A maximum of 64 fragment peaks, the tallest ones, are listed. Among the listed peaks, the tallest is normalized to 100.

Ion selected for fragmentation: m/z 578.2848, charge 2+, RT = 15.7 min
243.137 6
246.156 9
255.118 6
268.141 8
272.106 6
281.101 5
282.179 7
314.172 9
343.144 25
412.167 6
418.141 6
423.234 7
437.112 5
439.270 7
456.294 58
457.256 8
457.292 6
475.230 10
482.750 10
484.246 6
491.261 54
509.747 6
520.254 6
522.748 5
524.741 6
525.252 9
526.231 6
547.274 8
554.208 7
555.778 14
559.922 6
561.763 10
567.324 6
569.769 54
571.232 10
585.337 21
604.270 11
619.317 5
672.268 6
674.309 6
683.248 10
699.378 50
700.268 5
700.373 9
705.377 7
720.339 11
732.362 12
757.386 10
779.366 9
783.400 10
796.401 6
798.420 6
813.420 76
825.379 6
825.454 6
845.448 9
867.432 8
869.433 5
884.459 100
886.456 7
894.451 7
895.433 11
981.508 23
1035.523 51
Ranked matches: {"C(+71.04)PANNEPIAR": 0.99}
Modifications: propionamide on C1 | Formula: C47H78N16O16S | Matched intensity: 60% | Cleavages seen: 7 of 9 | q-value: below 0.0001 | From protein: Alpha-aminoadipic semialdehyde dehydrogenase (ALDH7A1, P49419) | Location: 70-79 | Precursor neutral mass: 1154.555 Da | Specificity: one end was not made by the enzyme
Annotated peaks: y2 246.156, b2 272.106, int(PIA) 282.179, b3 343.144, y4-NH3 439.270, y4 456.294, y9-NH3 2+ 482.750, y9 2+ 491.261, b5-NH3 554.208, y5-H2O 567.324, prec-NH3 2+ 569.769, b5 571.232, y5 585.337, b6-NH3 683.248, y6 699.378, b6 700.268, y7-NH3 796.401, y7 813.420, y8-NH3 867.432, y8 884.459, y9 981.508

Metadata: Species sampled: Homo sapiens. Sample details: material: cerebral cortex; clinical group: chronic traumatic encephalopathy; extract: sarkosyl-insoluble fraction. The digest was prepared with trypsin. Source instrument: timsTOF Pro.